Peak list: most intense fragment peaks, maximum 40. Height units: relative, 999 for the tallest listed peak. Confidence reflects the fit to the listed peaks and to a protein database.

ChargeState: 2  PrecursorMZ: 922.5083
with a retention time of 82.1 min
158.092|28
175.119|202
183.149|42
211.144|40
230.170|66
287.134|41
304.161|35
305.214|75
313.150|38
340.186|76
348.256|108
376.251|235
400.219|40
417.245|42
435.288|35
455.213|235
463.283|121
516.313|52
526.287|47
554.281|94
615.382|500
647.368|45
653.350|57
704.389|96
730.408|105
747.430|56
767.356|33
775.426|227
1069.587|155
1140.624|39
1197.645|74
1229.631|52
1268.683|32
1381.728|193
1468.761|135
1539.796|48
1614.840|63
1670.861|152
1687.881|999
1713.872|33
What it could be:
1. [TMTpro]-ASP[Oxidation]AGAPLEDVVIER [0.90]
PTMs: a TMTpro tag on the N-terminus and oxidation on P3
Elemental formula: C74[13C]7H135N19[15N]2O27
Calculated mass: 1843.0012 Da
Share of listed intensity explained: 71%
Backbone bonds with an ion: 12 of 14
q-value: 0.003
From protein: Peptidyl-prolyl cis-trans isomerase FKBP10 (Fkbp10, Q61576)
Organism: Mus musculus
Order not fixed by the main ion series: P7-E9
Peak labels:
158.092|28 "y1-NH3"
175.119|202 "y1"
183.149|42 "int. PL-CO"
211.144|40 "int. PL"
230.170|66 "unknown"
287.134|41 "y2-NH3"
304.161|35 "y2"
305.214|75 "tag ion"
313.150|38 "int. P[Oxidation]AGA"
340.186|76 "int. PLE"
348.256|108 "a1"
376.251|235 "b1"
400.219|40 "y3-NH3"
417.245|42 "y3"
435.288|35 "a2"
455.213|235 "int. PLED"
463.283|121 "b2"
516.313|52 "y4"
526.287|47 "y9-H2O^2"
554.281|94 "int. PLEDV"
615.382|500 "y5"
647.368|45 "b4"
653.350|57 "int. PLEDVV"
704.389|96 "b5"
730.408|105 "y6"
747.430|56 "a6"
767.356|33 "unknown"
775.426|227 "b6"
1069.587|155 "y9"
1140.624|39 "y10"
1197.645|74 "y11"
1229.631|52 "b10"
1268.683|32 "y12"
1381.728|193 "y13"
1468.761|135 "y14"
1539.796|48 "unknown"
1614.840|63 "unknown"
1670.861|152 "unknown"
1687.881|999 "unknown"
1713.872|33 "unknown"

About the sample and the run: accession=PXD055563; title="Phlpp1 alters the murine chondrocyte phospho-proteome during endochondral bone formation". Sample source (organism): Mus musculus. Experimental condition: material: chondrocytes; extract: total protein (unenriched); fraction: 03. The enzyme used for digestion was trypsin. Spectrometer: Orbitrap Fusion Lumos.